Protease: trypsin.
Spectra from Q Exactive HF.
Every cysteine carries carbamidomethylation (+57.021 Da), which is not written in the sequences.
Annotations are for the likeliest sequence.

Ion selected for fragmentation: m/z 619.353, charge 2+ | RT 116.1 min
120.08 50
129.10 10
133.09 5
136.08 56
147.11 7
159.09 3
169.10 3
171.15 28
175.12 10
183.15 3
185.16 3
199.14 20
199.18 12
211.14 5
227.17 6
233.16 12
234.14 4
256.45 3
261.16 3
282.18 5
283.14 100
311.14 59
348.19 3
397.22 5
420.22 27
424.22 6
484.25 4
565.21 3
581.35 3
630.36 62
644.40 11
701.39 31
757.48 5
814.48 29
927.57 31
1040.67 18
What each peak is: 120.08 [immonium F], 129.10 [y1-H2O], 136.08 [immonium Y], 147.11 [y1], 159.09 [immonium W], 169.10 [int. AP], 183.15 [int. PL-CO], 199.18 [int. IL-CO], 211.14 [int. PL], 227.17 [int. IL], 233.16 [int. FI-CO], 234.14 [y2], 261.16 [int. FI], 282.18 [int. LAP], 283.14 [a2], 311.14 [b2], 397.22 [int. PLW], 420.22 [y3], 424.22 [b3], 484.25 [int. PLWS], 630.36 [y5], 701.39 [y6], 814.48 [y7], 927.57 [y8]
Proposed peptide: YFILAPLWSK (confidence 99%)
Mods: none | Formula: C64H92N12O13 | Intensity explained: 82% | Bonds covered: 7 of 9 | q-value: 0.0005 | Taxon: Stylophora pistillata | Order not shown by the fragments: Y1-F2, P6-L7